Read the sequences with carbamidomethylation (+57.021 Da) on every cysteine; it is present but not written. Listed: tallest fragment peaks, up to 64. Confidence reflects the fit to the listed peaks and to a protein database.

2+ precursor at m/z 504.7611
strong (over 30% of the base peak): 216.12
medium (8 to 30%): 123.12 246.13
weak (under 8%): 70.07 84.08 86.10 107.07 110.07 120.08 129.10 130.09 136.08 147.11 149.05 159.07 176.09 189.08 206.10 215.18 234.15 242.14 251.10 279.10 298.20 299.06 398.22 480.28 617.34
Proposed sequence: DYLHFVSK
Reliability: 90%
Precursor mass error: +0.0 ppm
Intensity explained: 14%
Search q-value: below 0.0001
Precursor neutral mass: 1007.508 Da
Order not fixed by the main ion series: D1-Y2, F5-V6
Assignments:
147.11,y1
234.15,y2
480.28,y4
617.34,y5
279.10,b2
129.10,y1-H2O
130.09,y1-NH3
251.10,a2
84.08,immonium K-NH3
86.10,immonium L/I
110.07,immonium H
120.08,immonium F
136.08,immonium Y

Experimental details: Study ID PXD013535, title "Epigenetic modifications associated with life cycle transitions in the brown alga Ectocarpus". Species sampled: Ectocarpus siliculosus. Sample details: strain: Ec32; material: histones from isolated nuclei; extract: acid-extracted histones, SDS-PAGE gel band, protease digest. The protein sample was treated with trypsin for digestion. Mass spectrometer Q Exactive HF-X, fragmentation HCD.